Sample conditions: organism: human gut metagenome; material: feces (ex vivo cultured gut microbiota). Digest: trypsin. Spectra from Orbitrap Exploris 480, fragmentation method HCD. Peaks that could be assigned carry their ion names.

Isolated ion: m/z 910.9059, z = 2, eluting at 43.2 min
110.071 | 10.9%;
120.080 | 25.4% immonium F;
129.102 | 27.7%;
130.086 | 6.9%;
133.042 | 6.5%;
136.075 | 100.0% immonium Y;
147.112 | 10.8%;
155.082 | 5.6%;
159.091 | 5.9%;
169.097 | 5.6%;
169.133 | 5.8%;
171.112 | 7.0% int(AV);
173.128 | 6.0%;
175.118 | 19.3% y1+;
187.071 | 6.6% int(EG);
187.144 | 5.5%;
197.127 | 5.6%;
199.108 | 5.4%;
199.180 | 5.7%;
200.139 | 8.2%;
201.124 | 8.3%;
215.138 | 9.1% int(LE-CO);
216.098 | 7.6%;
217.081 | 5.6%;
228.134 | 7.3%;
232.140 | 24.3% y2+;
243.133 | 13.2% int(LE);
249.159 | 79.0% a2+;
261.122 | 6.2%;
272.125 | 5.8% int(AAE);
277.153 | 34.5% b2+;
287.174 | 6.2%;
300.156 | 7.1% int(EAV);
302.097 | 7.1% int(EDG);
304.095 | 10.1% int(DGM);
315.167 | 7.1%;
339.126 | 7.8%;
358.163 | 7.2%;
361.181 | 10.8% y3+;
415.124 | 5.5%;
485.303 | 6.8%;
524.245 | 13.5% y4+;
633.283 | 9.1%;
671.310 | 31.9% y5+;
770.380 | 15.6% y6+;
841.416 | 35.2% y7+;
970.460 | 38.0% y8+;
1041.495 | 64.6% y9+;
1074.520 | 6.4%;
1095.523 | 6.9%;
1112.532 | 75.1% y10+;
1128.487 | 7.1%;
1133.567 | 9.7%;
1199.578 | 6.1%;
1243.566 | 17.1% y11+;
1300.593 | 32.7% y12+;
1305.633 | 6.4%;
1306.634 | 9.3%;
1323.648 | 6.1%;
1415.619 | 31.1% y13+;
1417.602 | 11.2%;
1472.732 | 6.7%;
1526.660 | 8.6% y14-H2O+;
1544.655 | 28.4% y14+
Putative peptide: YLEDGMAAEAVFYEGR
Est. probability: 0.90
Modified residues: none; Error: -6.3 ppm; Explained intensity: 73%; Cleavages seen: 14 of 15; Measured neutral mass: 1819.797 Da